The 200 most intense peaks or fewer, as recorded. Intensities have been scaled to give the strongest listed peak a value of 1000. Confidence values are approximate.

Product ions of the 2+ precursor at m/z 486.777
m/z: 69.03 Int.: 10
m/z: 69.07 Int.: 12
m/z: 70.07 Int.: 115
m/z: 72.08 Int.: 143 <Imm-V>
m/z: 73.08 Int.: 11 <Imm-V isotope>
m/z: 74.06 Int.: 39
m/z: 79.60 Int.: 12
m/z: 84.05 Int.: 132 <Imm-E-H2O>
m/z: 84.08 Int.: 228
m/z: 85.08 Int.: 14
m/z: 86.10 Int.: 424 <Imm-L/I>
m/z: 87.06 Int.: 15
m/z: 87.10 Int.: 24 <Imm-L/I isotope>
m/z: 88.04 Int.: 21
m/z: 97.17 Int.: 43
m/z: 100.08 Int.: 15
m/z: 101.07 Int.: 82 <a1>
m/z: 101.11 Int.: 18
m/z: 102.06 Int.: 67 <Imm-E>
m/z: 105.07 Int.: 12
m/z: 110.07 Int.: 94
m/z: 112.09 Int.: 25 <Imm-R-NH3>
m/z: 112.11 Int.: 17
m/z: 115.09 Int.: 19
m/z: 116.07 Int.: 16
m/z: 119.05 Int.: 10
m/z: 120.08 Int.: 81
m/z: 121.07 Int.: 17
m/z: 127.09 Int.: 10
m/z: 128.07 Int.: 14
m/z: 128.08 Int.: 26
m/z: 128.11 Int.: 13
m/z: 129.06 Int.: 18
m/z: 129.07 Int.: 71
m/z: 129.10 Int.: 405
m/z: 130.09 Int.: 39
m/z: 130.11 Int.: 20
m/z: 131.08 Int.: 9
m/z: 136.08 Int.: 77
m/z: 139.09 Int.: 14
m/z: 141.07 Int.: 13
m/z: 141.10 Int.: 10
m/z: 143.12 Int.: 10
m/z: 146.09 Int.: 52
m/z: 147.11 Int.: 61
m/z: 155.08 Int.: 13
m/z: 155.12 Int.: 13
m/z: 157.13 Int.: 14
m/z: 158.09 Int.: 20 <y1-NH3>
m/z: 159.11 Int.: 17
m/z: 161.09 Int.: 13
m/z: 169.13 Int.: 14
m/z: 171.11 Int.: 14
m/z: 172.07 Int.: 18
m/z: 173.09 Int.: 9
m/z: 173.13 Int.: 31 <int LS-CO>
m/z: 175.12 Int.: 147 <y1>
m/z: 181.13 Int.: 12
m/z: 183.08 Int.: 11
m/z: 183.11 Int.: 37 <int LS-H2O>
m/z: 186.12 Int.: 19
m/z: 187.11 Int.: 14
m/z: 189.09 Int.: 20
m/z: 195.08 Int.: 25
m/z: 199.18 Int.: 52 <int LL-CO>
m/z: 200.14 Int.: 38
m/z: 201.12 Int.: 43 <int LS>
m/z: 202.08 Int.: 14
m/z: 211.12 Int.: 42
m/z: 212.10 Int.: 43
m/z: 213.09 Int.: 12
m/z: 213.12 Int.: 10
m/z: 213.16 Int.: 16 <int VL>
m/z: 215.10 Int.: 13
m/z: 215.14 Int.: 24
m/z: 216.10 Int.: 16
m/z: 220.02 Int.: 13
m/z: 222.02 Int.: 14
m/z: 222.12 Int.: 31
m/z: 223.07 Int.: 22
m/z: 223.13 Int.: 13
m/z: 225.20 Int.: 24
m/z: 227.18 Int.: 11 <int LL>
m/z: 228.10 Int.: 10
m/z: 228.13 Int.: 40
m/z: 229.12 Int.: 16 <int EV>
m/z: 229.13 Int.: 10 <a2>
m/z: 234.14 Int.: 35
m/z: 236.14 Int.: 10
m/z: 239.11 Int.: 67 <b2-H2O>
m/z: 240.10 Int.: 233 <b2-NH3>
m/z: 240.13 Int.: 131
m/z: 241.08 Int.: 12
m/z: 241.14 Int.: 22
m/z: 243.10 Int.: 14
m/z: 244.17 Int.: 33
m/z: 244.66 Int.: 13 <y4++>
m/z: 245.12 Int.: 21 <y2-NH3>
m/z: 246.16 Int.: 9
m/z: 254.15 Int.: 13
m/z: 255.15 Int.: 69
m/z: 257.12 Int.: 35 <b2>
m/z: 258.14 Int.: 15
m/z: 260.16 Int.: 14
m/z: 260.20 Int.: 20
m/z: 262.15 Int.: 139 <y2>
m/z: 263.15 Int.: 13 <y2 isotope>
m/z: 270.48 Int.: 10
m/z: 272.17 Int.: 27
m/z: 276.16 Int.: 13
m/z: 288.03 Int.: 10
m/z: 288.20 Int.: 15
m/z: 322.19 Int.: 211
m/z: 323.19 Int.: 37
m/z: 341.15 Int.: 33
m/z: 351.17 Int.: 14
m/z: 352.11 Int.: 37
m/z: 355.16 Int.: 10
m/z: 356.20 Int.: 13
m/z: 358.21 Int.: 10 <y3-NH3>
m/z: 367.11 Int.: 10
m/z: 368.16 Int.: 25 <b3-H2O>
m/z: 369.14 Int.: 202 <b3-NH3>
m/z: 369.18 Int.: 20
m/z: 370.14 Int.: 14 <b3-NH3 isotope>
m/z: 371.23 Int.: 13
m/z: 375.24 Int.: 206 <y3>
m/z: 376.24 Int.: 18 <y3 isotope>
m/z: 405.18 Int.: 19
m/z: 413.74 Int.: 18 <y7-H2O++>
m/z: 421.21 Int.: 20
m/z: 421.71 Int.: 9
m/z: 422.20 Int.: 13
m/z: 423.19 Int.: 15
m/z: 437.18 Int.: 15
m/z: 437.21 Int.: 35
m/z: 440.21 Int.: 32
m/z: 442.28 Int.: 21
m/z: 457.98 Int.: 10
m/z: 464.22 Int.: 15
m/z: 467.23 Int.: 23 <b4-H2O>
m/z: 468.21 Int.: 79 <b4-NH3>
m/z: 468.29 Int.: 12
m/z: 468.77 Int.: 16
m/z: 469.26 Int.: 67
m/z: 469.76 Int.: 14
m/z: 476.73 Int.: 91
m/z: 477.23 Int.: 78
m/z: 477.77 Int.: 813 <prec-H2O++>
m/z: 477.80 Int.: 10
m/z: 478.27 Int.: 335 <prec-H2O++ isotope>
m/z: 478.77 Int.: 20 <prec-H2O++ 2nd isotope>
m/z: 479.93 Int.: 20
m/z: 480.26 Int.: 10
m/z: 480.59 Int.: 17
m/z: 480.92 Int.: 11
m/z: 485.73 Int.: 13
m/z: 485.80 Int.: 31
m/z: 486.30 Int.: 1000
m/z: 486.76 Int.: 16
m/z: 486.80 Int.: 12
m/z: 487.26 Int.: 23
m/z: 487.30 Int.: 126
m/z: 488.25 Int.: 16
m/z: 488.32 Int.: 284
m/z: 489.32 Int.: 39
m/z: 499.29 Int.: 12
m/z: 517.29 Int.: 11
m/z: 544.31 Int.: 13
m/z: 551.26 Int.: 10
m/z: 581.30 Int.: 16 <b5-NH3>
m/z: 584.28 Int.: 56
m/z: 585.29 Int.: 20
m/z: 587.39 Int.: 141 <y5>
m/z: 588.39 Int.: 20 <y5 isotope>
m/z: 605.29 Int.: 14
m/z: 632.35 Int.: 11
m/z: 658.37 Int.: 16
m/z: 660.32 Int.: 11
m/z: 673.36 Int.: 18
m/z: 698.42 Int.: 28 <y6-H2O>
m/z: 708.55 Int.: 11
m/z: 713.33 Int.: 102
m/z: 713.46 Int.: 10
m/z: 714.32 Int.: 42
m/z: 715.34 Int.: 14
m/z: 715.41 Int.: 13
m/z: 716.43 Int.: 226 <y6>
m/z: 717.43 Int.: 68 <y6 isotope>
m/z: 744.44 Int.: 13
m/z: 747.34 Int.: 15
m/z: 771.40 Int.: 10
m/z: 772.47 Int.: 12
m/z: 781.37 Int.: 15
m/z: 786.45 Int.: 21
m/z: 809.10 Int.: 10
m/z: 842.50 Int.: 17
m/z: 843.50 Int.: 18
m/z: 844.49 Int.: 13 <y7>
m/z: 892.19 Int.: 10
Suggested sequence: QQEVLLSR
Match probability: 99%
Next best: none
Modifications: none
Calculated mass: 971.5400 Da
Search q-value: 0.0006
From protein: Splicing factor 3B subunit 3 (Sf3b3, Q9W0M7)
Residues: 27-34
Species: Drosophila melanogaster

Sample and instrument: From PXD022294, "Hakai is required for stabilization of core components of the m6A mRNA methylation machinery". The biological material was derived from Drosophila melanogaster. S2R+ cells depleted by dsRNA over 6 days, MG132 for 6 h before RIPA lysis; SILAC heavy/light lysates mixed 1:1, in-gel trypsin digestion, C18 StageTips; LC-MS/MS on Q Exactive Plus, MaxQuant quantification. Sample details: strain: S2R+; material: cells; genotype: control knockdown (lacZ dsRNA). Cleavage enzyme: trypsin. Acquisition: HCD on Q Exactive Plus.